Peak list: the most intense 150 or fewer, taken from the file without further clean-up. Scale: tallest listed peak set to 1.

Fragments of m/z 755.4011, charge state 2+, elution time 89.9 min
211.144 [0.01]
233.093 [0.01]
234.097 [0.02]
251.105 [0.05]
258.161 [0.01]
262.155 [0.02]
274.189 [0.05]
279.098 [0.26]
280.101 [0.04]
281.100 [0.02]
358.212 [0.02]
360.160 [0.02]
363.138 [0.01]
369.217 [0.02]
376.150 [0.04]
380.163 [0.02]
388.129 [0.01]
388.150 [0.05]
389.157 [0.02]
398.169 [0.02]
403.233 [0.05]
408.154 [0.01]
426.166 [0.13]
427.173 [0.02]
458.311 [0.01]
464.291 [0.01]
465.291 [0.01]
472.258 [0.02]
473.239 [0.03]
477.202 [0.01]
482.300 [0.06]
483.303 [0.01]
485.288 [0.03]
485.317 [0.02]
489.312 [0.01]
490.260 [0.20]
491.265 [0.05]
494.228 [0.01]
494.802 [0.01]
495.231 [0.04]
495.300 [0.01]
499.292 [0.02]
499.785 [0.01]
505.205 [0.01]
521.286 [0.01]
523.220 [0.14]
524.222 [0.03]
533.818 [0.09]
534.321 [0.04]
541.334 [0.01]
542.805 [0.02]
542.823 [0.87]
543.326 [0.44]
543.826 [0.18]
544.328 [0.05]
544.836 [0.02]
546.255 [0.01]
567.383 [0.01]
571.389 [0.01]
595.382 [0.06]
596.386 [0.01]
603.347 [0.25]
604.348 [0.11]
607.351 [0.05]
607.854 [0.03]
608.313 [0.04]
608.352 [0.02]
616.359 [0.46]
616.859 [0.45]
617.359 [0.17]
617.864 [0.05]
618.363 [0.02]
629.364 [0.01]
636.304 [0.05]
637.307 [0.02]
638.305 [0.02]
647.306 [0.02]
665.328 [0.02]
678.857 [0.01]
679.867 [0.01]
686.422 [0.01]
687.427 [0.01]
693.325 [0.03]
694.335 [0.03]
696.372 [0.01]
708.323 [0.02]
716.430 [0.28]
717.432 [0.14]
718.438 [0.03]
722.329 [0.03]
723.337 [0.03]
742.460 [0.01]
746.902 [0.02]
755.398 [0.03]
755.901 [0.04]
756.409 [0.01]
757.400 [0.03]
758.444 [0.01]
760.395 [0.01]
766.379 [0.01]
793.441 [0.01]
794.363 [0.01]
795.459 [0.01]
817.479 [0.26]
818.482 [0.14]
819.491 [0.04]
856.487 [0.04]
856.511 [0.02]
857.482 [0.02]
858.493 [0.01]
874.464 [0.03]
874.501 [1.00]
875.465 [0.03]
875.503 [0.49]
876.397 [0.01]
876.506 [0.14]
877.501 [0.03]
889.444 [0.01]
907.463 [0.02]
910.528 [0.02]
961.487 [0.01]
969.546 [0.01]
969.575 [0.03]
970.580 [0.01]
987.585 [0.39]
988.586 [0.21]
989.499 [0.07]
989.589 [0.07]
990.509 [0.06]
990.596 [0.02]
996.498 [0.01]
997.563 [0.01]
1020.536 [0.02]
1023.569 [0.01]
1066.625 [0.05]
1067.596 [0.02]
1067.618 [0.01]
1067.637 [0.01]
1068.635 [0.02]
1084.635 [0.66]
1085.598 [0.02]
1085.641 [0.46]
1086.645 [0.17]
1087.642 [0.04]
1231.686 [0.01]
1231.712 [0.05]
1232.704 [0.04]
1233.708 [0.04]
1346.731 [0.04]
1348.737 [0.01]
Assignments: 874.501: y8 | 542.823: y10²⁺ | 1084.635: y10 | 875.503: y8 isotope | 1085.641: y10 isotope | 616.359: y11²⁺ | 616.859: y11²⁺ isotope | 543.326: y10²⁺ isotope | 987.585: y9 | 716.430: y6 | 817.479: y7 | 279.098: b2 | 603.347: y5 | 988.586: y9 isotope | 490.260: y4 | 543.826: y10²⁺ 2nd isotope | 617.359: y11²⁺ 2nd isotope | 1086.645: y10 2nd isotope | 876.506: y8 2nd isotope | 523.220: b4 | 717.432: y6 isotope | 818.482: y7 isotope | 426.166: b3 | 604.348: y5 isotope | 533.818: y10-H2O²⁺ | 989.589: y9 2nd isotope | 482.300: PIGTL internal | 595.382: PIGTLL internal | 491.265: y4 isotope | 617.864: y11²⁺ 3rd isotope | 636.304: b5 | 607.351: y11-H2O²⁺ | 403.233: y3 | 251.105: a2 | 274.189: y2 | 1066.625: y10-H2O | 544.328: y10²⁺ 3rd isotope | 1231.712: y11 | 534.321: y10-H2O²⁺ isotope | 1087.642: y10 3rd isotope | 280.101: b2 isotope | 856.487: y8-H2O | 1346.731: y12 | 755.901: prec²⁺ isotope | 608.313: a5 | 819.491: y7 2nd isotope | 718.438: y6 2nd isotope | 473.239: y4-NH3 | 693.325: b6 | 524.222: b4 isotope | 755.398: prec²⁺ | 607.854: y11-H2O²⁺ isotope | 969.575: y9-H2O | 485.288: y9-H2O²⁺ | 608.352: y11-H2O²⁺ 2nd isotope | 369.217: PIGT internal | 358.212: FPI internal | 427.173: b3 isotope | 637.307: b5 isotope | 398.169: a3 | 1020.536: b9 | 990.596: y9 3rd isotope | 907.463: b8 | 472.258: y4-H2O | 665.328: a6 | 638.305: b5 2nd isotope | 211.144: PI internal | 596.386: PIGTLL internal isotope | 766.379: a7 | 505.205: b4-H2O | 970.580: y9-H2O isotope | 889.444: b8-H2O | 483.303: PIGTL internal isotope | 794.363: b7 | 756.409: prec²⁺ 2nd isotope | 408.154: b3-H2O | 1067.637: y10-H2O isotope
Call: YS(fo)FPIGTLLSEVR (prob. 70%); else (fo)-YSFPIGTLLSEVR (prob. 20%)
Localization is not certain.
Precursor neutral mass: 1508.788 Da

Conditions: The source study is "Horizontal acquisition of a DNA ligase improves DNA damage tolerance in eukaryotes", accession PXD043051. Sample species: Adineta vaga. Recorded for this sample: material: whole animal soluble protein extract. Cleavage enzyme: trypsin. Spectra were acquired on timsTOF Pro.